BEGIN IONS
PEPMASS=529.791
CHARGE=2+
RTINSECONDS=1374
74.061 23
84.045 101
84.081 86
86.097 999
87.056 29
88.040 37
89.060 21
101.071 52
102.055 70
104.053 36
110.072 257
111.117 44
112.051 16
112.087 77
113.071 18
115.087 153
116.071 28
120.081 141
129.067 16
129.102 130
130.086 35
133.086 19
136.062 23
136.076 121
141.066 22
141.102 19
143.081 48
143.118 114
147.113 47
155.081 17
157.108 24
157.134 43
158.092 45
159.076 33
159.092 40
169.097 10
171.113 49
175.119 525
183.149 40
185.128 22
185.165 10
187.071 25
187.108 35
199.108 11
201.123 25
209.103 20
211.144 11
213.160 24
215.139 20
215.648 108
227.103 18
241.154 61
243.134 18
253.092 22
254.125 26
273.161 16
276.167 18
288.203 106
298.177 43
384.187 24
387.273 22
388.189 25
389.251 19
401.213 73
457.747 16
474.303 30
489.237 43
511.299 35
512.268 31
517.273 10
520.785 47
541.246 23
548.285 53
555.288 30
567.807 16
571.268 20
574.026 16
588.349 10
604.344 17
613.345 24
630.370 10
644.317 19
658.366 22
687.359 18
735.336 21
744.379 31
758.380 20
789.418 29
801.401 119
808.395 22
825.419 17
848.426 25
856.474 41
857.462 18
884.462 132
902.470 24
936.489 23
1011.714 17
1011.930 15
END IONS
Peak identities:
84.045 immonium E-18
86.097 immonium L/I
102.055 immonium E
112.087 immonium R-17
120.081 immonium F
143.118 internal LG-28
157.108 y1-18
158.092 y1-17
171.113 internal LG
175.119 y1
199.108 internal PE-28
213.160 a2
227.103 internal PE
241.154 b2
298.177 b3
384.187 y3-17
401.213 y3
457.747 y8-17(2+)
511.299 b5
520.785 precursor-18(2+)
548.285 y4
630.370 a6
658.366 b6
687.359 y5-17
744.379 y6-17
801.401 y7-17
884.462 b8
Ranked matches:
1) [+27.9949]-VLGGRFPER	very likely, 85%
2) something else	long shot, 15%
Elemental formula: C47H75N15O13 | Monoisotopic mass: 1057.5669 Da | Share of listed intensity explained: 53% | Cleavages seen: 5 of 8 | Source protein: Large ribosomal subunit protein uL13 (rplM, A0A0H3C7X8) | Protein positions: 94-102 | Organism: Caulobacter vibrioides | Order not shown by the fragments: V1-L2, G4-R5, P7-E8

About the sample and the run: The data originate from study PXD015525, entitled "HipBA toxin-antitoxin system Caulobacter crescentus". Sample origin: Caulobacter vibrioides NA1000. Experimental condition: strain: NA1000; material: cells; genotype: wild type; time: exponential phase; medium: PYE; extract: SCX fraction, IMAC phosphopeptide enrichment. Proteolysis: trypsin. Acquisition details: instrument Q Exactive, fragmentation HCD.